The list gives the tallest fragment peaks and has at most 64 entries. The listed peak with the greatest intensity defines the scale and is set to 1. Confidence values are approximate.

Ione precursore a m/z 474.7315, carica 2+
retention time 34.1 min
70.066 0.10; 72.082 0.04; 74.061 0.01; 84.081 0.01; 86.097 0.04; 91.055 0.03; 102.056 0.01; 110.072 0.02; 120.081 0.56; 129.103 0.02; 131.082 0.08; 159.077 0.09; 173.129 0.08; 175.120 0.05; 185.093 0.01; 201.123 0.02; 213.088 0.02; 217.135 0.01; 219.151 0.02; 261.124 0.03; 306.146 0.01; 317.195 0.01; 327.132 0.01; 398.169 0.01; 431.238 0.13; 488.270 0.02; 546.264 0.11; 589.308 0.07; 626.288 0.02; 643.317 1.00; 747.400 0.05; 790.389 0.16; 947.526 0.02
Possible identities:
#1 SAFPDNAAR	high, 99%
Modified residues: none | Molecular formula: C40H61N13O14 | Calculated mass: 947.4461 Da | Precursor error: +2.5 ppm | Intensity explained: 83% | Organism: Homo sapiens | Neutral mass: 947.448 Da | Order not fixed by the main ion series: S1-A2
Labelled peaks: 70.066 = immonium P | 120.081 = immonium F | 131.082 = a2 | 159.077 = b2 | 175.120 = y1 | 185.093 = int. PD-CO | 213.088 = int. PD | 306.146 = b3 | 317.195 = y3 | 327.132 = int. PDN | 398.169 = int. PDNA | 431.238 = y4 | 546.264 = y5 | 626.288 = y6-NH3 | 643.317 = y6 | 790.389 = y7

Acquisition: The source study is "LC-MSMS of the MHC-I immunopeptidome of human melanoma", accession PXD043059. Sample from Homo sapiens. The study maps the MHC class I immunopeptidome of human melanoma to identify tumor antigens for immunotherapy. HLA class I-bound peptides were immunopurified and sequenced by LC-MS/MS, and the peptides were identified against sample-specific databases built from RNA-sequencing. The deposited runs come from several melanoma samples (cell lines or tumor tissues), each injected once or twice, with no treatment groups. The sample: extract: MHC class I immunoprecipitated peptides. Take into account that no protease digestion was applied to these peptides. Measurements were performed with orbitrap as the instrument.